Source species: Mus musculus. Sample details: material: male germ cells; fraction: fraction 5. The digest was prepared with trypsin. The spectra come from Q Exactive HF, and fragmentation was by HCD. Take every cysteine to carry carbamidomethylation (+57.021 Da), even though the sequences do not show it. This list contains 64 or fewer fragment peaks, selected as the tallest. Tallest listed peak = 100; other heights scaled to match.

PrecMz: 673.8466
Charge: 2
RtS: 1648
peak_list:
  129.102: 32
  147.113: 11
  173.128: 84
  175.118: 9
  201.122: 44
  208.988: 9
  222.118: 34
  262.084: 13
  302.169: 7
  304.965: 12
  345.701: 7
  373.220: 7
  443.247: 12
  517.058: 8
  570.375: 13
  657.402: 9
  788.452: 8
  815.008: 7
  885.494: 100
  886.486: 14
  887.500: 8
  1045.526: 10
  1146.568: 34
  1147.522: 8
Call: TVTCPMSGKPLR
Probability correct: 99%
Competing matches: none
Molecular formula: C56H99N17O17S2 | Calculated monoisotopic mass: 1345.6846 Da | Precursor error: -4.4 ppm | Intensity explained: 69% | Backbone bonds with an ion: 7 of 11 | From protein: Nitric oxide synthase-interacting protein (Nosip, Q9D6T0) | Position in protein: 182-193 | Protein's organism: Mus musculus | Residues whose order the peaks leave open: T1-V2, G8-L11
Matched peaks: 175.12 (y_1), 570.38 (y_5), 657.40 (y_6), 788.45 (y_7), 885.49 (y_8), 443.25 (y_8++), 1045.53 (y_9), 1146.57 (y_10), 201.12 (b_2), 302.17 (b_3), 173.13 (a_2), 262.08 (internal TC)